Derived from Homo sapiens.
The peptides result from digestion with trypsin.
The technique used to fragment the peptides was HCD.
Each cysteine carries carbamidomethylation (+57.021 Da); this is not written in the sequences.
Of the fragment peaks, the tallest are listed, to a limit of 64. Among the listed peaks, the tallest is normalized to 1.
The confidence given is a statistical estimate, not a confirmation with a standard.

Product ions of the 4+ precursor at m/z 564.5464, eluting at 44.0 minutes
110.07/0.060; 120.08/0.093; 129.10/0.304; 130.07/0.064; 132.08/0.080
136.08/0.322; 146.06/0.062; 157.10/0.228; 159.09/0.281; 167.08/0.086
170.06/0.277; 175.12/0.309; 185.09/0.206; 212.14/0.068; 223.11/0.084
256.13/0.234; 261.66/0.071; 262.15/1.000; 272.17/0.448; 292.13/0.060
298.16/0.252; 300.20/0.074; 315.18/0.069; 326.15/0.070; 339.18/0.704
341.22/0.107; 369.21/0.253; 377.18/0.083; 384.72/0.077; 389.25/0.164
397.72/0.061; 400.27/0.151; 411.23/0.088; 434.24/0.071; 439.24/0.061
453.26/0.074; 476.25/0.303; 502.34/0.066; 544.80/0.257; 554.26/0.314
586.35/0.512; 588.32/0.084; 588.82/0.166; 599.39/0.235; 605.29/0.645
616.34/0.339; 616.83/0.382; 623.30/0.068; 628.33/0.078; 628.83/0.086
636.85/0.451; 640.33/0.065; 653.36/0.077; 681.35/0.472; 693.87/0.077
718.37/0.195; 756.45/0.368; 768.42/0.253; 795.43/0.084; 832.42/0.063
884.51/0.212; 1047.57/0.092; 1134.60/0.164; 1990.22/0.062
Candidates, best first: {"[+42.0106]-WKPPMIDNPSYQGIWKPR": "good"}
Bonds covered: 9 of 17
From protein: Calnexin (CANX, P27824)
Species: Homo sapiens
Neutral mass: 2254.156 Da
Assignments: imm(Y) 136.08, imm(W) 159.09, y1 175.12, y2 272.17, int. PPM 326.15, b2-H2O 339.18, y3 400.27, y10 3+ 411.23, y7-NH3 2+ 434.24, int. PPMI 439.24, int. PPMID 554.26, y4 586.35, y10 2+ 616.34, y10 2+ isotope 616.83, y6 756.45, y7 884.51, y8 1047.57, y9 1134.60